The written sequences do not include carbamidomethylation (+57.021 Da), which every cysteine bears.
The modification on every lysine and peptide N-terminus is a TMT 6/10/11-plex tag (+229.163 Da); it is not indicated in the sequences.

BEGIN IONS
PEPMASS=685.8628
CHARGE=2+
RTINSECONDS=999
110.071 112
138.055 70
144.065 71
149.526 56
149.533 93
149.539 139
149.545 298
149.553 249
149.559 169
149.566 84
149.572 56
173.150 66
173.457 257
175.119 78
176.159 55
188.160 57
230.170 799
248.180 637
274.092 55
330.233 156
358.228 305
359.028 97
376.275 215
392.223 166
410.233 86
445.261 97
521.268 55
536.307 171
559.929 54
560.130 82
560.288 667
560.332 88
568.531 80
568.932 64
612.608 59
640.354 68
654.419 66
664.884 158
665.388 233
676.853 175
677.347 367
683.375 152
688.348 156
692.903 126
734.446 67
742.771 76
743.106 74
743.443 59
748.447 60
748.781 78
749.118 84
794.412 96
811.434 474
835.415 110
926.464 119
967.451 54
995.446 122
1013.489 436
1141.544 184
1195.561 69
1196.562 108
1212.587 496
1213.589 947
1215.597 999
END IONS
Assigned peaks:
376.275 y1
536.307 y2
683.375 y3
811.434 y4
926.464 y5
1013.489 y6
358.228 b1
445.261 b2
560.288 b3
688.348 b4
835.415 b5
995.446 b6
794.412 y4-NH3
330.233 a1
967.451 a6
676.853 precursor-H2O(2+)
677.347 precursor-NH3(2+)
230.170 intact tag
Suggested sequence: QSDQFCK
ID confidence: 99%
Theoretical neutral mass: 1369.7066 Da | Intensity explained: 39% | Bonds covered: 6 of 6 | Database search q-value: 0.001 | Protein: Glutathione S-transferase Mu 3 (GSTM3, P21266) | Location: 203-209 | Protein's organism: Homo sapiens | Order not fixed by the main ion series: none

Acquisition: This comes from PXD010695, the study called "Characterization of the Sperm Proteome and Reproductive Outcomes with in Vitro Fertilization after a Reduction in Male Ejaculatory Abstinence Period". The sample analysed here came from Homo sapiens. Recorded for this sample: material: sperm from semen; clinical group: normal. Enzyme used for proteolysis: trypsin. Measured on Orbitrap Fusion (HCD).